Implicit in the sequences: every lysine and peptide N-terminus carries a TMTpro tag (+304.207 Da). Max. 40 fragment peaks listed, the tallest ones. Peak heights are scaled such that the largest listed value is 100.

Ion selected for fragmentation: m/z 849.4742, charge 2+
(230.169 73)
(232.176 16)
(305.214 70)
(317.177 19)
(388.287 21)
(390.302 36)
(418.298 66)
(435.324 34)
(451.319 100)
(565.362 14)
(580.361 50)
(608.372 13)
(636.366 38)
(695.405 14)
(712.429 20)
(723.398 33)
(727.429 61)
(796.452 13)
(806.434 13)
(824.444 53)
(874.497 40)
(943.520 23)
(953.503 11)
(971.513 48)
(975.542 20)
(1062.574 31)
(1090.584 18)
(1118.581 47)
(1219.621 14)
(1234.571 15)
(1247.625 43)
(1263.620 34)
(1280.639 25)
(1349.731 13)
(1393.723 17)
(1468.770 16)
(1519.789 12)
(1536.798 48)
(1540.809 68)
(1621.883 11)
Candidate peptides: {"LW(+31.99)STFFEK": "90%"}
Mods: dioxidation on W2; Molecular formula: C69[13C]14H122N12[15N]4O21; Calculated monoisotopic mass: 1696.9322 Da; Error: +1.0 ppm; Cleavages seen: 7 of 7; From protein: aldose reductase (Akr1b10, Q8BIV6); Protein positions: 79-86; Order not shown by the fragments: none
Labelled peaks:
- y1, 451.319
- cleaved tag, 305.214
- b1, 418.298
- y3, 727.429
- b4, 824.444
- y2, 580.361
- b5, 971.513
- b6, 1118.581
- b7, 1247.625
- y4, 874.497
- b2, 636.366
- a1, 390.302
- y7-NH3, 1263.620
- b3, 723.398
- y6, 1062.574
- y7, 1280.639
- a5, 943.520
- y5, 975.542
- a6, 1090.584
- a3, 695.405
- a7, 1219.621
- a4, 796.452
- b4-H2O, 806.434
- a2, 608.372
- b5-H2O, 953.503

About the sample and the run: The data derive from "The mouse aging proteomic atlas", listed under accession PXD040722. The sample was sourced from Mus musculus. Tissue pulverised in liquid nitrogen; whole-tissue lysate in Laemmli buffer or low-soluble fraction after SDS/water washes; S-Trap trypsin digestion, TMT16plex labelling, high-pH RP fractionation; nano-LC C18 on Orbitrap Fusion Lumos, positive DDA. The sample: strain: C57BL/6J; genotype: wild type; mixed in run: ages 6, 15, 24 and 30 months. Cleavage enzyme: trypsin. The mass spectrometer used for acquisition was Orbitrap Fusion Lumos.